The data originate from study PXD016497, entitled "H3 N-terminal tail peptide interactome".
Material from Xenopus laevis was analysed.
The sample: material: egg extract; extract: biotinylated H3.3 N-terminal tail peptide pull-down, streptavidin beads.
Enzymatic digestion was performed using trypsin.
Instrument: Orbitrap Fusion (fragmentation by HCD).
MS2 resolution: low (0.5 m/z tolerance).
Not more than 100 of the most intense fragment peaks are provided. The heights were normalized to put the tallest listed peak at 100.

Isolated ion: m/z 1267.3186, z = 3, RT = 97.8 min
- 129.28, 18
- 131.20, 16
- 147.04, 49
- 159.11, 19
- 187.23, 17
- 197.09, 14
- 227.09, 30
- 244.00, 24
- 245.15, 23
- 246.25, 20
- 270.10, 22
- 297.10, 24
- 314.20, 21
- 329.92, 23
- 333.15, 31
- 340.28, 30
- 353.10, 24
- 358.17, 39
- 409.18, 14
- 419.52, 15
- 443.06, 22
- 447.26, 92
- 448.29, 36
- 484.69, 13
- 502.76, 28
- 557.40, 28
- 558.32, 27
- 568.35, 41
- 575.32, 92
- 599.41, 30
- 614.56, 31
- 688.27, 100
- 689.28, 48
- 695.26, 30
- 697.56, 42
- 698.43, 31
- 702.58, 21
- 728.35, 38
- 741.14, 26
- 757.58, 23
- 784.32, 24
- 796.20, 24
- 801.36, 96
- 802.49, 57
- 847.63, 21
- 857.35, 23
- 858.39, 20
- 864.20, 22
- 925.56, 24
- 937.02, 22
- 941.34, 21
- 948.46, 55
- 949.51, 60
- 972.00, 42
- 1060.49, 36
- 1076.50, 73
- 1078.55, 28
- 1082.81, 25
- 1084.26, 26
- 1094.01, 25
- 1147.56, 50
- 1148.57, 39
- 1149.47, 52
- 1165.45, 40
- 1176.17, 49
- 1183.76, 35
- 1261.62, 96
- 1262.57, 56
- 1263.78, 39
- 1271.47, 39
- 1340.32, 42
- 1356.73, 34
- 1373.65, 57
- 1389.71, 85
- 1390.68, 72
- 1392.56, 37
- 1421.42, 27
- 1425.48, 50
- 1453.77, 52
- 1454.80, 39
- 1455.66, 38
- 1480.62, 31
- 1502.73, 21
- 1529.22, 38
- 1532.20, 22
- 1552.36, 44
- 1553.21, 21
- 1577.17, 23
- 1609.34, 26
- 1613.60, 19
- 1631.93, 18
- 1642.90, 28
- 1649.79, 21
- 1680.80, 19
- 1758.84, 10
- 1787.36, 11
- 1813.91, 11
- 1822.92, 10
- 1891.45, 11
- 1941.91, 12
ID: IDEPLEGSDDRIITITGTQDQIQNAQFLLQNSVK (99%)
Modified residues: none | Monoisotopic mass: 3798.9276 Da | Precursor error: +1.7 ppm | Matched intensity: 46% | Bonds covered: 18 of 33 | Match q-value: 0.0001 | Precursor neutral mass: 3798.934 Da | Order not fixed by the main ion series: I1-E3, P4-L5, G7-S8, D9-R11, T14-Q21, S32-V33
Ions assigned:
y1 147.04
y3 333.15
b3 358.17
y4 447.26
y4 iso1 448.29
b5 568.35
y5 575.32
b11 2+ 614.56
y6 688.27
y6 iso1 689.28
y12 2+ 695.26
y7-NH3 784.32
y7 801.36
y7 iso1 802.49
y8 948.46
y9 1076.50
y29 3+ 1078.55
y10 1147.56
y10 iso1 1148.57
b21 2+ 1149.47
y11 1261.62
y11 iso1 1262.57
y12 1389.71
y12 iso1 1390.68
b13 1453.77
b13 iso1 1454.80
y26 2+ 1480.62
y13 1502.73
y28 2+ 1552.36
b15-H2O 1649.79